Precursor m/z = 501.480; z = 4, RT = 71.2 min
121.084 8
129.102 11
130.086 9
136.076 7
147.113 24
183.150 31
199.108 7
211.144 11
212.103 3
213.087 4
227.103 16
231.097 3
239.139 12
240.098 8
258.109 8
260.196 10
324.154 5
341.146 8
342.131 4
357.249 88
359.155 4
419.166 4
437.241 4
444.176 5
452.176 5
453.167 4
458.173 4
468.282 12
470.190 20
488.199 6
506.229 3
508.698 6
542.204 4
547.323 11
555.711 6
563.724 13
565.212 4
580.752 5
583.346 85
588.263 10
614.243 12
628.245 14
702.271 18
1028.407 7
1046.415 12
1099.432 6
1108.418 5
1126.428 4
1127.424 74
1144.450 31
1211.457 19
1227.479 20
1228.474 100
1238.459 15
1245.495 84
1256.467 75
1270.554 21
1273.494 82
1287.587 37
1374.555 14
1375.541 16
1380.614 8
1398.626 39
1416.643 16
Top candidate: QETEVELYNEFPEPIK, carrying a calcium ion in place of two protons (+37.947 Da) at an undetermined site
Estimated probability: 0.90
From protein: Ras-related protein Rab-7a (RAB7A, P51149)
Protein positions: 176-191
Organism: Homo sapiens
Fragment assignments: y1-H2O at 129.102 | y1-NH3 at 130.086 | Imm-Y at 136.076 | y1 at 147.113 | internal PI-CO at 183.150 | internal PE-CO at 199.108 | internal PI at 211.144 | internal ET-H2O at 213.087 | internal PE at 227.103 | internal ET at 231.097 | b2-H2O at 240.098 | b2 at 258.109 | y2 at 260.196 | internal PEP at 324.154 | b3-H2O at 341.146 | b3-NH3 at 342.131 | y3 at 357.249 | b3 at 359.155 | internal PEPI at 437.241 | y4-H2O at 468.282 | b4-H2O at 470.190 | b4 at 488.199 | y8++ at 506.229 | y5 at 583.346 | a10 at 1245.495 | b10-NH3 at 1256.467 | y10-NH3 at 1270.554 | b10 at 1273.494 | y10 at 1287.587 | y11-H2O at 1398.626 | y11 at 1416.643

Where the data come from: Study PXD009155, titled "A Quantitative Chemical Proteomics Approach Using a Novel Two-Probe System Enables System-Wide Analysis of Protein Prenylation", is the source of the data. Organisms in this study: Homo sapiens and Mus musculus. Digested with trypsin. Measured on Q Exactive.